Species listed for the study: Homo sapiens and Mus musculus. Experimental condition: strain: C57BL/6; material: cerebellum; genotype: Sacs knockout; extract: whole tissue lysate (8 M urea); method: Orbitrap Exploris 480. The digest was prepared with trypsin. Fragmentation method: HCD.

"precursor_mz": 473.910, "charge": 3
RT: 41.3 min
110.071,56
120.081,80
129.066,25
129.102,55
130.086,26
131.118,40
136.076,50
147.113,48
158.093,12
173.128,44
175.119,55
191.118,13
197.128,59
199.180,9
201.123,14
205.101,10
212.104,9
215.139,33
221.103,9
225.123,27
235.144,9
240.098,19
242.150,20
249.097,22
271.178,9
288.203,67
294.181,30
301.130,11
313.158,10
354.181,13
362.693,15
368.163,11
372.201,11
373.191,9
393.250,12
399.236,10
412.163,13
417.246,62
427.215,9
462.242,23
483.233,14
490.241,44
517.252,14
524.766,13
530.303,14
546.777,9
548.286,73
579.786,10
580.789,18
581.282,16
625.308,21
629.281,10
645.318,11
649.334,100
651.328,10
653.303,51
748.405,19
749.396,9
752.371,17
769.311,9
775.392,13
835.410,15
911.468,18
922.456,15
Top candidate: LQQQFNMHVFK (very strong)
Calculated mass: 1418.7129 Da | Share of listed intensity explained: 30% | Bond coverage: 7 of 10 | Observed mass: 1418.708 Da | Stretches of unproven order: L1-Q2, N6-M7
Assignments: {"110.071": "imm H", "120.081": "imm F", "129.102": "y1-H2O", "130.086": "y1-NH3", "147.113": "y1", "197.128": "y3^2", "225.123": "b2-NH3", "242.150": "b2", "294.181": "y2", "393.250": "y3", "517.252": "y8-NH3^2", "530.303": "y4", "581.282": "y9-NH3^2", "775.392": "y6", "922.456": "y7"}
Probably co-isolated: ELQHYVTMELR (3+, m/z 473.57): y1 175.119, y2 288.203, y3 417.246, y4 548.286, y5 649.334, y6 748.405, y7 911.468